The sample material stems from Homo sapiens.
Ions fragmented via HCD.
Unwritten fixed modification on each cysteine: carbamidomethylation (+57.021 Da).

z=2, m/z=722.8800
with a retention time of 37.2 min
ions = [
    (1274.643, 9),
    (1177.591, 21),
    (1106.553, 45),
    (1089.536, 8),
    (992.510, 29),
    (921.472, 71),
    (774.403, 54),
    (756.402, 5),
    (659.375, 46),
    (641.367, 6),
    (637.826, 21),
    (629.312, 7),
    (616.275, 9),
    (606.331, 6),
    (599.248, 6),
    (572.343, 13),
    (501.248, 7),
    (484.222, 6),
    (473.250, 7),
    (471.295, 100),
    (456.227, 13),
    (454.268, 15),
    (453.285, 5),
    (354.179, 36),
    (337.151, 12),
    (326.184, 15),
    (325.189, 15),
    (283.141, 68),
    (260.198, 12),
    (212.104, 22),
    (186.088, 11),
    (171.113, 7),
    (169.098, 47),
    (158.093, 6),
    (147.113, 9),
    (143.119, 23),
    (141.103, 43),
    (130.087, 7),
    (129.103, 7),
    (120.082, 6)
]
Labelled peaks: 120.082 -> F immonium, 129.103 -> y1-H2O, 130.087 -> y1-NH3, 141.103 -> PA-CO internal, 143.119 -> a2, 147.113 -> y1, 158.093 -> AN-CO internal, 169.098 -> PA internal, 171.113 -> b2, 186.088 -> AN internal, 212.104 -> PN internal, 260.198 -> y2, 283.141 -> PAN internal, 325.189 -> PNL internal, 354.179 -> PANA internal, 453.285 -> y4-H2O, 454.268 -> y4-NH3, 471.295 -> y4, 501.248 -> PANAF internal, 572.343 -> y5, 616.275 -> PANAFD internal, 629.312 -> y12-NH3++, 637.826 -> y12++, 641.367 -> y6-H2O, 659.375 -> y6, 774.403 -> y7, 921.472 -> y8, 992.510 -> y9, 1089.536 -> y10-NH3, 1106.553 -> y10, 1177.591 -> y11, 1274.643 -> y12
Peptide call: AVPANAFDSTPNLK
Assignment confidence: secure, 99%
Share of listed intensity explained: 92%
Species: Homo sapiens
Residues the ladder does not order: A1-V2, P11-N12